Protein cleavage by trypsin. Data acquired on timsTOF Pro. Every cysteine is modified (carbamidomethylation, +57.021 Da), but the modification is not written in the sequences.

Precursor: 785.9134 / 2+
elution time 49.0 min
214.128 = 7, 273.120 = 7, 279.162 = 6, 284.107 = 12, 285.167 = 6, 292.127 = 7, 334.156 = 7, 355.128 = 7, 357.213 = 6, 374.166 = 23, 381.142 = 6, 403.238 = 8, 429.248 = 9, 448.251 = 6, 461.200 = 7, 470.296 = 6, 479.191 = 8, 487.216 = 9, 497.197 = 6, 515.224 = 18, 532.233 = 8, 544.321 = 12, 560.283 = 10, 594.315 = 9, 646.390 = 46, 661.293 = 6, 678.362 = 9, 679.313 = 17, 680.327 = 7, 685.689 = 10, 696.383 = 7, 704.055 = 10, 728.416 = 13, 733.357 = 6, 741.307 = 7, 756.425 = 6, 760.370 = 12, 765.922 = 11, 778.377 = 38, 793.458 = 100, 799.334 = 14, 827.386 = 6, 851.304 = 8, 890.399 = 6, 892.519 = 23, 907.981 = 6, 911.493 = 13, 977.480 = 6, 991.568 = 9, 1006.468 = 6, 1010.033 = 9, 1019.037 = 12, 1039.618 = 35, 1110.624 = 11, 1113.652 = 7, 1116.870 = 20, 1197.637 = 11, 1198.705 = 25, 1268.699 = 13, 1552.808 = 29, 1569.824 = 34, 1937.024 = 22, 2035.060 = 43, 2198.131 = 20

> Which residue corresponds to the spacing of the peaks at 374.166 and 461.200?
Peak-to-peak difference 87.034; matches serine (S), residue mass 87.032.

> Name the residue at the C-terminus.
Arginine [R].

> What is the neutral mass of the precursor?
First m/z − 1.00728, then × 2: 1569.812 Da.

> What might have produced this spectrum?
TSNASAFVFGSLITR
Estimated confidence: confident, 99%
Not ruled out: n/a

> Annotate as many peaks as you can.
y7 at 793.458 | y6 at 646.390 | b8 at 778.377 | b4 at 374.166 | y8 at 892.519 | b7 at 679.313 | y12 at 1268.699 | b8-H2O at 760.370 | y10 at 1110.624 | b6 at 532.233 | SNA internal at 273.120 | b5 at 461.200 | FGS internal at 292.127 | b7-H2O at 661.293

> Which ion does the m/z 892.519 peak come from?
m/z 892.519 is identified as y8, representing the last 8 residues (VFGSLITR), charge 1+.

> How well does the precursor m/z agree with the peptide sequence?
The calculated m/z equals 785.9148; accordingly, the error equals -1.8 ppm.

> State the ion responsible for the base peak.
For m/z 793.458, the assignment is y7: the last 7 residues (FGSLITR), charge 1+.